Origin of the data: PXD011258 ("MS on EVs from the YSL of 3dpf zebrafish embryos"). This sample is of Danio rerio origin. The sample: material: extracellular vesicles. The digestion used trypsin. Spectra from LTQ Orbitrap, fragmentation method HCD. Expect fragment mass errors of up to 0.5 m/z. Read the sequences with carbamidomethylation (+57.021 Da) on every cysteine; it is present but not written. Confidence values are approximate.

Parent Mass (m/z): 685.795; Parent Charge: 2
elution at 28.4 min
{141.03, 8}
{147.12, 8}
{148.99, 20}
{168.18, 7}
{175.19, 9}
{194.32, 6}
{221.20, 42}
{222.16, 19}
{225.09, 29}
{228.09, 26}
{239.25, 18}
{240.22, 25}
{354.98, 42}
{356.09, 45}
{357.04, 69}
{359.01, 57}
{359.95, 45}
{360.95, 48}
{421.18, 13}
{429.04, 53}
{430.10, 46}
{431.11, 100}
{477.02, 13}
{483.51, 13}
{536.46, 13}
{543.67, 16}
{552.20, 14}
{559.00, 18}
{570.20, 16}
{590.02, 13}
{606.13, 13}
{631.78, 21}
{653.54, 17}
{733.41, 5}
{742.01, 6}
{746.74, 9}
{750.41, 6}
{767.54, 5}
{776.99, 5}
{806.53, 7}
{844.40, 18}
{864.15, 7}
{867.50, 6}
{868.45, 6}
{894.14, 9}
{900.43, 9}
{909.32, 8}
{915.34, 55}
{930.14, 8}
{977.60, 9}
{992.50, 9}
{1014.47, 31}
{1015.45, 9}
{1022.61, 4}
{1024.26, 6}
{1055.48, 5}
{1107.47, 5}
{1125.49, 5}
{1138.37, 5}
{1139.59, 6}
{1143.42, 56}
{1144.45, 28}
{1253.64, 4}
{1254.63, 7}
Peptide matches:
* VQEVACECYGR, probability 98%
Theoretical neutral mass: 1369.5755 Da | Share of listed intensity explained: 25% | Backbone bonds with an ion: 6 of 10 | Protein: Proline-, glutamic acid- and leucine-rich protein 1 (pelp1, A0AA52KV99) | Residues: 196-206 | Measured neutral mass: 1369.575 Da | Order taken from the database: V1-Q2, C6-Y9
Identified fragments: 175.19 y1 +R, 844.40 y6, 915.34 y7 +A, 1014.47 y8 +V, 1143.42 y9 +E, 228.09 b2 +VQ, 357.04 b3 +E, 1139.59 b9, 1125.49 y9-18, 1015.45 y8 iso1, 1144.45 y9 iso1